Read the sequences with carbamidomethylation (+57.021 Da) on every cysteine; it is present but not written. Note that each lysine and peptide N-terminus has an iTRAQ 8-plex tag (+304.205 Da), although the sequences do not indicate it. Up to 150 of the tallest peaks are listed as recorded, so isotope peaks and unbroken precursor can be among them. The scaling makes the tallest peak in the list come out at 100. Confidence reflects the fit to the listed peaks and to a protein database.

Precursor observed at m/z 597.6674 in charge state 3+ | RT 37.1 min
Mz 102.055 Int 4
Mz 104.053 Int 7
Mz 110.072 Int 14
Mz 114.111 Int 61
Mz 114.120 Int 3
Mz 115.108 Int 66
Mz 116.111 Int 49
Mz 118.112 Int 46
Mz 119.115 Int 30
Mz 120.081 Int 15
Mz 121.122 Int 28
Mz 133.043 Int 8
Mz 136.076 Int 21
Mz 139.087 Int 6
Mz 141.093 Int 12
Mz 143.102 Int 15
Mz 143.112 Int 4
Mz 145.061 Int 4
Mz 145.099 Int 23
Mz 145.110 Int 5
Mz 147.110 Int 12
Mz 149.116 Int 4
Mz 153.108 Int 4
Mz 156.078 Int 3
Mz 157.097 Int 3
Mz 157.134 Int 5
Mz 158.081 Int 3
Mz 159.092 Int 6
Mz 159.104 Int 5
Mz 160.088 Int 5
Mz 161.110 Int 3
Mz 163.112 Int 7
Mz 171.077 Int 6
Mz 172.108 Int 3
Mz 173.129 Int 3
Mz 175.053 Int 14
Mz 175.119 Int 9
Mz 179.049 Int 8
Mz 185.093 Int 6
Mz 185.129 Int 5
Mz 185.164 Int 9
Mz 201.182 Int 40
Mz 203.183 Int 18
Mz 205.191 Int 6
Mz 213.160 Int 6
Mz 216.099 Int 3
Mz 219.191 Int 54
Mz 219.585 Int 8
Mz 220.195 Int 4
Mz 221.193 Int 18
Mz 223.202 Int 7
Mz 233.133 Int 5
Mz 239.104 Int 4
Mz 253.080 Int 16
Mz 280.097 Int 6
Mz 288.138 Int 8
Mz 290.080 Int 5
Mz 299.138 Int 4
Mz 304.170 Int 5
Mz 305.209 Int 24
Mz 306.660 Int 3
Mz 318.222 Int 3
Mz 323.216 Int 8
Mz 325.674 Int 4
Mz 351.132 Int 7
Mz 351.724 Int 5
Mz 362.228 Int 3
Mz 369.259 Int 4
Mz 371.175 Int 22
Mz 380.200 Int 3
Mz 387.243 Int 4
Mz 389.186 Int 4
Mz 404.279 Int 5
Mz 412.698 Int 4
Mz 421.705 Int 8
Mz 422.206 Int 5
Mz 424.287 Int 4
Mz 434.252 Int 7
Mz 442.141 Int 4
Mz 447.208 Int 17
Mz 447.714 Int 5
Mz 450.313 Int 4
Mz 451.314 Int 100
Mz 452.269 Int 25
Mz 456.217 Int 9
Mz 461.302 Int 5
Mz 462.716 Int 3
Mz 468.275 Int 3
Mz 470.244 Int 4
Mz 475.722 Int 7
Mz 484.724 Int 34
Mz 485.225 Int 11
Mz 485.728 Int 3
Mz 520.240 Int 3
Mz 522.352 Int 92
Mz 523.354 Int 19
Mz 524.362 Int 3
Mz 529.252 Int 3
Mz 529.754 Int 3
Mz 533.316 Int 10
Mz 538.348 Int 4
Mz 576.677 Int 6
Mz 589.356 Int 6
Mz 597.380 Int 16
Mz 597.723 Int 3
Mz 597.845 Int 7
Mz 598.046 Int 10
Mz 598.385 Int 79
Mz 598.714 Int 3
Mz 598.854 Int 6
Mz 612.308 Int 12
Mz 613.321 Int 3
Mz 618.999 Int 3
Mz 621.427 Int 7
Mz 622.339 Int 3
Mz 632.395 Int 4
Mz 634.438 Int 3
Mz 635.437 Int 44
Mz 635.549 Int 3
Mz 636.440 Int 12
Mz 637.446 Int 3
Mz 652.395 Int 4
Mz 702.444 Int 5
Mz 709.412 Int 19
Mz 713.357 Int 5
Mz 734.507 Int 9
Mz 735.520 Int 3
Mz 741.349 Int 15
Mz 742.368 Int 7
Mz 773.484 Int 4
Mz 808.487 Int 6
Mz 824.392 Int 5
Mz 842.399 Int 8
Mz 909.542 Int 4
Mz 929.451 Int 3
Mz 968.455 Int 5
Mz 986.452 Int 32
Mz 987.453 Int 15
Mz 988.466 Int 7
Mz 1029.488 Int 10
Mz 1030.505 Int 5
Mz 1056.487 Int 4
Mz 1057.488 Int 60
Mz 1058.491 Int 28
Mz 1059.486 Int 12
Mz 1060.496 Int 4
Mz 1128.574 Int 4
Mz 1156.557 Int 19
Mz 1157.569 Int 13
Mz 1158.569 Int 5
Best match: FCETSGAVLAK
Estimated confidence: 99%
Monoisotopic mass: 1789.9858 Da
Mass error: -3.0 ppm
Bond coverage: 8 of 10
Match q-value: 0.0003
Neutral mass: 1789.980 Da
Peak annotations: immonium E 102.055; reporter 114.111; reporter 114.120; reporter 115.108; reporter 116.111; reporter 118.112; reporter 119.115; reporter 121.122; immonium C(cam) 133.043; internal SGA 216.099; cleaved tag 305.209; y3^2 318.222; a1 424.287; y1 451.314; y2 522.352; y2 isotope 523.354; y2 2nd isotope 524.362; b2 612.308; y3 635.437; y3 isotope 636.440; y3 2nd isotope 637.446; a3 713.357; y4 734.507; b3 741.349; b4-18 824.392; b4 842.399; b6 986.452; b6 isotope 987.453; a7 1029.488; b7 1057.488; b7 isotope 1058.491; b7 2nd isotope 1059.486; b7 3rd isotope 1060.496; b8 1156.557; b8 isotope 1157.569; b8 2nd isotope 1158.569

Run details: Sample from Penaeus vannamei. Recorded for this sample: material: hepatopancreas; treatment: white spot syndrome virus infection; time: 12 h post infection. The protease used was trypsin. These spectra were measured on Q Exactive HF.